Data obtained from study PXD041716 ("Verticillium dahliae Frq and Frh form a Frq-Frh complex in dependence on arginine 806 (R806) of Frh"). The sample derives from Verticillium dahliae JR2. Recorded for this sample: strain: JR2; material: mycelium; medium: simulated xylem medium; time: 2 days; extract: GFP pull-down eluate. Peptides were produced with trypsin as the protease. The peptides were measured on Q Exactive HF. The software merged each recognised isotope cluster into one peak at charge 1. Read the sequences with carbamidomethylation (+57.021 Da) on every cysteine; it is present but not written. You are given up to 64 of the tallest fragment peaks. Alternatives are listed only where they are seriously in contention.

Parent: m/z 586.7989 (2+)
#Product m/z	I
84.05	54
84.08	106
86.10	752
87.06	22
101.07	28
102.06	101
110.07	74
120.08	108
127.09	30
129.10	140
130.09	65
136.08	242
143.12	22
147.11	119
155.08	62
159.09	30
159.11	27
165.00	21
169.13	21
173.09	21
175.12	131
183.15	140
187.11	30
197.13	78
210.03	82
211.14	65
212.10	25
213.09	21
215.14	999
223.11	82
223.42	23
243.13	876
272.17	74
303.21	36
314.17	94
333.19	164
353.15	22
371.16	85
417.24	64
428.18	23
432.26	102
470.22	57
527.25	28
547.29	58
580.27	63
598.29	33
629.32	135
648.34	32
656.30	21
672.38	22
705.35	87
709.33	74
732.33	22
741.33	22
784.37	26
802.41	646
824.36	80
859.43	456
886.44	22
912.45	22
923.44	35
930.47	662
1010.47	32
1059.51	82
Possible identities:
- LEAGPGTDVWK (99%)
Chemical formula: C53H81N13O17 | Monoisotopic mass: 1171.5873 Da | Mass error: -3.5 ppm | Share of listed intensity explained: 74%
Identified fragments:
y1	147.11
y2	333.19
y3	432.26
y4	547.29
y5	648.34
y6	705.35
y7	802.41
y8	859.43
y9	930.47
y10	1059.51
b2	243.13
b3	314.17
y1-H2O	129.10
y1-NH3	130.09
y9-H2O	912.45
a2	215.14
GP-CO internal	127.09
GP internal	155.08
GPG internal	212.10
PGTD internal	371.16
PGTDV internal	470.22
PGTDVW internal	656.30
immonium E-H2O	84.05
immonium K-NH3	84.08
immonium L/I	86.10
immonium E	102.06
immonium W	159.09